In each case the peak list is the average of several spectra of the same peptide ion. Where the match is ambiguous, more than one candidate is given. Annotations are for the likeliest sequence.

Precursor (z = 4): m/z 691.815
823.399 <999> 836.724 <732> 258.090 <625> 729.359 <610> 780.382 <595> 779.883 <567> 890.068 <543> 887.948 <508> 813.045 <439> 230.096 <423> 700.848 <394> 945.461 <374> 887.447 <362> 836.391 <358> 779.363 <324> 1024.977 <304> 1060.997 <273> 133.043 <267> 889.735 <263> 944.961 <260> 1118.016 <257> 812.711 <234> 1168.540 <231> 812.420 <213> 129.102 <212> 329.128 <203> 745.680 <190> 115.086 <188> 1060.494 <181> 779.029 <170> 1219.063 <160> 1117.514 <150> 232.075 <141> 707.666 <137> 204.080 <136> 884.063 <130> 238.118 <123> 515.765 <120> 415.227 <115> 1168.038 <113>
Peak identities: 415.227 is y7²⁺, 515.765 is y9²⁺, 700.848 is y12²⁺, 729.359 is y13²⁺, 779.883 is y14²⁺, 823.399 is y15²⁺, 887.447 is y16²⁺, 944.961 is y17²⁺, 1024.977 is y18²⁺, 1060.494 is y19²⁺, 1117.514 is y20²⁺, 1168.038 is y21²⁺, 779.029 is y21³⁺, 812.711 is y22³⁺, 836.391 is y23³⁺, 889.735 is y24³⁺, 258.090 is b2, 329.128 is b3, 812.420 is y7-NH3, 230.096 is a2, 204.080 is C[+57.0215]A-CO internal, 232.075 is C[+57.0215]A internal, 133.043 is imm C(cam), 779.363 is y21³⁺ iso1, 780.382 is y14²⁺ iso1, 813.045 is y22³⁺ iso1, 836.724 is y23³⁺ iso1, 887.948 is y16²⁺ iso1, 890.068 is y24³⁺ iso1, 945.461 is y17²⁺ iso1, 1060.997 is y19²⁺ iso1, 1118.016 is y20²⁺ iso1, 1168.540 is y21²⁺ iso1
Match: PC[+57.0215]ATTNAC[+57.0215]DKSTGPC[+57.0215]ISNPC[+57.0215]GLRAR
Confidence: confident
Modifications: carbamidomethylation on C2, carbamidomethylation on C8, carbamidomethylation on C15 and carbamidomethylation on C20 | Matched intensity: 91% | Bonds covered: 15 of 24 | Protein: Keratin, type I cuticular Ha3-I (KRT33A, O76009) | Protein positions: 371-395 | Protein's organism: Homo sapiens | Stretches of unproven order: P14-I16, S17-N18, P19-R25

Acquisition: The sample material stems from Homo sapiens. Ions fragmented via HCD.